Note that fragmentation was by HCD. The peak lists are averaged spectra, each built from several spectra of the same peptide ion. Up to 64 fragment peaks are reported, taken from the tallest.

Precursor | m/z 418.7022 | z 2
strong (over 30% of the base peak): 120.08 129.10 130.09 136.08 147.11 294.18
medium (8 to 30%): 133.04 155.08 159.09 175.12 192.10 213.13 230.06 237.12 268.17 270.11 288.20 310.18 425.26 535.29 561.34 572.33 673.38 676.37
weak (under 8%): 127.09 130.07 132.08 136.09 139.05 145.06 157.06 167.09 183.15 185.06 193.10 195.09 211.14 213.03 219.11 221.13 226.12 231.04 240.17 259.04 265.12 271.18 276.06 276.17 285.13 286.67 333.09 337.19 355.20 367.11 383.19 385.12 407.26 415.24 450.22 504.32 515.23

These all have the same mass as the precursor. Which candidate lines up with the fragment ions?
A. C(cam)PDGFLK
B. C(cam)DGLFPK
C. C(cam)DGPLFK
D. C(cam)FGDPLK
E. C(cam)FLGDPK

Choose C, C(cam)DGPLFK. How many b and y ions does each candidate match? 3 for A, 6 for B, 8 for C, 2 for D and 2 for E.

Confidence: secure
Assignments:
y1: 147.11
y1-H2O: 129.10
immonium F: 120.08
y2: 294.18
y1-NH3: 130.09
a1: 133.04
y5: 561.34
y6: 676.37
internal GPL: 268.17
internal DGP: 270.11
y4: 504.32
b2: 276.06
y2-H2O: 276.17
b3: 333.09
y3: 407.26
internal DGPL: 383.19
internal GPLF: 415.24